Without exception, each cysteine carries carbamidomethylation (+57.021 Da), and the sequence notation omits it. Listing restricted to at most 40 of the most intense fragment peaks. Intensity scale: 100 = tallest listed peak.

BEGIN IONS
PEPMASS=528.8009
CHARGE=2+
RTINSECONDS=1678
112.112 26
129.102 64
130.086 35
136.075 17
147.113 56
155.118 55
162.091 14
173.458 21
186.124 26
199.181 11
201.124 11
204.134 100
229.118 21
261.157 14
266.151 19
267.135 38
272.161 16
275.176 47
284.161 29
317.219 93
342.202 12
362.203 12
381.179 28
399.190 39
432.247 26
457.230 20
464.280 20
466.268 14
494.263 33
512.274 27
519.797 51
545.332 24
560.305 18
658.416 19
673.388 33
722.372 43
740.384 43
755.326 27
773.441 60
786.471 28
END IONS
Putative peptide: [Delta:H(2)C(2)]-EKDILDLGK
Estimated probability: 90%
Other candidates: none
Modifications: an acetaldehyde adduct on the N-terminus
Monoisotopic mass: 1055.5863 Da
Precursor mass error: +0.9 ppm
Matched intensity: 71%
Cleavages seen: 7 of 8
Precursor neutral mass: 1055.587 Da
Residues the ladder does not order: E1-K2
Assigned peaks:
y1-H2O: 129.10
y1-NH3: 130.09
y1: 147.11
y2-H2O: 186.12
internal-DI-CO: 201.12
y2: 204.13
internal-DI: 229.12
b2-H2O: 266.15
b2-NH3: 267.14
b2: 284.16
y3: 317.22
internal-DIL: 342.20
b3-H2O: 381.18
b3: 399.19
y4: 432.25
internal-DILD: 457.23
b4-H2O: 494.26
b4: 512.27
parent-H2O++: 519.80
y5: 545.33
y6: 658.42
b6-H2O: 722.37
b6: 740.38
y7: 773.44

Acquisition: The origin of the sample is Fusobacterium nucleatum subsp. nucleatum ATCC 23726. The sample: strain: ATCC 23726. Digest: trypsin. The peptide ions were fragmented by HCD; the mass spectrometer was Orbitrap Fusion.